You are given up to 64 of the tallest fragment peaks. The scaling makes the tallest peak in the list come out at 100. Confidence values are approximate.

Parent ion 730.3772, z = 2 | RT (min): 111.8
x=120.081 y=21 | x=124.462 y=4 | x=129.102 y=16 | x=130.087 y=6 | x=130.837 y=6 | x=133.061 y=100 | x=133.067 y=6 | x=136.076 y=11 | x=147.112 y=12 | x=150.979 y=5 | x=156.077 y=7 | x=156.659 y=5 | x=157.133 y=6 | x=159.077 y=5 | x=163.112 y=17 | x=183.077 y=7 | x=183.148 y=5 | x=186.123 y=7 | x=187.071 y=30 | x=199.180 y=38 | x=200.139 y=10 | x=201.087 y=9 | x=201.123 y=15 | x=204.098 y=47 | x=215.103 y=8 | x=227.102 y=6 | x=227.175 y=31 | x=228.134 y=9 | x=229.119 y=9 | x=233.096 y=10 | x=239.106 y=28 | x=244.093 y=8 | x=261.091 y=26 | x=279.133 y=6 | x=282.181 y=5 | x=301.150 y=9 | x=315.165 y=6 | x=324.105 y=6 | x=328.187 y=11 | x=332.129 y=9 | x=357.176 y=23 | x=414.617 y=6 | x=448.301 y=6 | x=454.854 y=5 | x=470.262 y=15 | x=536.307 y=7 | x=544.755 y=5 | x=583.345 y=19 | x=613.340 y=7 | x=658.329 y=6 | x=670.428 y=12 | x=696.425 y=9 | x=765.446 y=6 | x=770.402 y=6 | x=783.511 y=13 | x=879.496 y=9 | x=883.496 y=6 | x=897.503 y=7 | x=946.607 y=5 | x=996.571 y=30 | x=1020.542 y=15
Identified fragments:
133.061: y1 +N
204.098: y2 +A
227.175: b2 +LI
583.345: b5 +INE
696.425: b6 +L
897.503: b8 +SN
996.571: b9 +V
187.071: y2-NH3
765.446: b7-H2O
879.496: b8-H2O
199.180: a2
183.077: int(EA-H2O)
200.139: int(IN-CO)
201.087: int(EA)
201.123: int(LS)
228.134: int(IN)
233.096: int(ME-CO)
244.093: int(NE)
261.091: int(ME)
301.150: int(SNV)
315.165: int(LSN)
332.129: int(MEA)
357.176: int(INE)
470.262: int(IINE)
Best match: LIINELSNVMEAN
Probability correct: 99%
Modifications: none | Monoisotopic mass: 1458.7388 Da | Mass error: +0.7 ppm | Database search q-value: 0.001 | From protein: Importin-9 (IPO9, Q96P70) | Measured neutral mass: 1458.740 Da

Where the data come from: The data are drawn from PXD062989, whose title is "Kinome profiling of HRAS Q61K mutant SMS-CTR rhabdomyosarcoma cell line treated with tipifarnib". Sample source (organism): Homo sapiens. Experimental condition: strain: SMS-CTR; material: rhabdomyosarcoma cell line; genotype: HRAS Q61K mutant; extract: multiplexed kinase inhibitor bead enrichment. Protease: trypsin. How were the spectra acquired? On Q Exactive HF, using HCD.